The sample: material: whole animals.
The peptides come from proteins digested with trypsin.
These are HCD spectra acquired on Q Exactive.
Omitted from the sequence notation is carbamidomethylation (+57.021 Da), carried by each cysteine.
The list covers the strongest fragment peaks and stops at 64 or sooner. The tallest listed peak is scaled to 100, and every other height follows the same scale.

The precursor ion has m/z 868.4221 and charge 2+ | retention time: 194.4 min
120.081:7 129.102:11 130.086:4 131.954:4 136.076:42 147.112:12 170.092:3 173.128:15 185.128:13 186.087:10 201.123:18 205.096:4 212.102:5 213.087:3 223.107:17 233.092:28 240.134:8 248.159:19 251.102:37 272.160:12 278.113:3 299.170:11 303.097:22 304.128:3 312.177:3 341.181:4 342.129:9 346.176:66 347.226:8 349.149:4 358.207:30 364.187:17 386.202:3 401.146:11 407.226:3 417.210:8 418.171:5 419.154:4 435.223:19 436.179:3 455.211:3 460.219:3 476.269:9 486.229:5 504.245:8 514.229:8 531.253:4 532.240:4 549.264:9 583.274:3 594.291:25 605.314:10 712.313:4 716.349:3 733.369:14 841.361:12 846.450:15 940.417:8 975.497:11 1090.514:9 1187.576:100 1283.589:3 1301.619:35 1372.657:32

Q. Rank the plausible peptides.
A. YSIANPDELQEEVTK - 0.99

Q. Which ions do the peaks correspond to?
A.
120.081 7 ?
129.102 11 y1-18
130.086 4 y1-17
131.954 4 ?
136.076 42 Imm-Y
147.112 12 y1
170.092 3 ?
173.128 15 int SI-28
185.128 13 int IA
186.087 10 int AN
201.123 18 int SI
205.096 4 ?
212.102 5 int NP
213.087 3 int PD
223.107 17 a2
233.092 28 b2-18
240.134 8 ?
248.159 19 y2
251.102 37 b2
272.160 12 int SIA
278.113 3 ?
299.170 11 int IAN
303.097 22 ?
304.128 3 ?
312.177 3 ?
341.181 4 ?
342.129 9 int PDE
346.176 66 b3-18
347.226 8 y3
349.149 4 ?
358.207 30 ?
364.187 17 b3
386.202 3 int SIAN
401.146 11 ?
407.226 3 a4
417.210 8 b4-18
418.171 5 ?
419.154 4 ?
435.223 19 b4
436.179 3 ?
455.211 3 int PDEL
460.219 3 ?
476.269 9 y4
486.229 5 ?
504.245 8 ?
514.229 8 ?
531.253 4 b5-18
532.240 4 b5-17
549.264 9 b5
583.274 3 int PDELQ
594.291 25 y10^2+
605.314 10 y5
712.313 4 int PDELQE
716.349 3 y6-17
733.369 14 y6
841.361 12 ?
846.450 15 y7
940.417 8 ?
975.497 11 y8
1090.514 9 y9
1187.576 100 y10
1283.589 3 ?
1301.619 35 y11
1372.657 32 y12

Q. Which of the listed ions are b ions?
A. b2, b3, b4 and b5.

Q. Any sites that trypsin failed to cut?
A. The peptide contains none.

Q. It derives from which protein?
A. FERM domain-containing protein (TRIADDRAFT_55017, B3RQK0, Trichoplax adhaerens), residues 85 to 99.